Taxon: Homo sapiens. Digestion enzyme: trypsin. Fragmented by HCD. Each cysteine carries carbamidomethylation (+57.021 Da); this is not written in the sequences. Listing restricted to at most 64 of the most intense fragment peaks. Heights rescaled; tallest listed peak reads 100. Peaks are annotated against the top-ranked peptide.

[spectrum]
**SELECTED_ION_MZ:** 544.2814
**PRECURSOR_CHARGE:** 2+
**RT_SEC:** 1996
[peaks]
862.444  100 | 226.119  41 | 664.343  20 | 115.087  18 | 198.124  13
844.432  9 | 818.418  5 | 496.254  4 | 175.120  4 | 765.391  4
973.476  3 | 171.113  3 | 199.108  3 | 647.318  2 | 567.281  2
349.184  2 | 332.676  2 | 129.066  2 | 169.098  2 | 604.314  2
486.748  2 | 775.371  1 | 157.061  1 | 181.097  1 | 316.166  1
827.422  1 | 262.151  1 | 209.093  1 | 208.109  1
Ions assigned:
m/z 169.098: internal PA
m/z 171.113: internal PT-CO
m/z 175.120: y1
m/z 181.097: internal PT-H2O
m/z 198.124: a2
m/z 199.108: internal PT
m/z 208.109: b2-H2O
m/z 209.093: b2-NH3
m/z 226.119: b2
m/z 262.151: y2
m/z 316.166: internal PAF
m/z 332.676: y6^2
m/z 349.184: y3
m/z 486.748: y9-H2O^2
m/z 496.254: y4
m/z 647.318: y6-NH3
m/z 664.343: y6
m/z 765.391: y7
m/z 844.432: y8-H2O
m/z 862.444: y8
m/z 973.476: y9-NH3
Best match: PQPTPAFSSR, near certain
PTMs: none
Chemical formula: C48H74N14O15
Explained intensity: 87%
Bonds covered: 7 of 9
Protein match: Coiled-coil domain-containing protein 120 (CCDC120, Q96HB5)
Protein positions: 401-410
Species: Homo sapiens
Precursor neutral mass: 1086.548 Da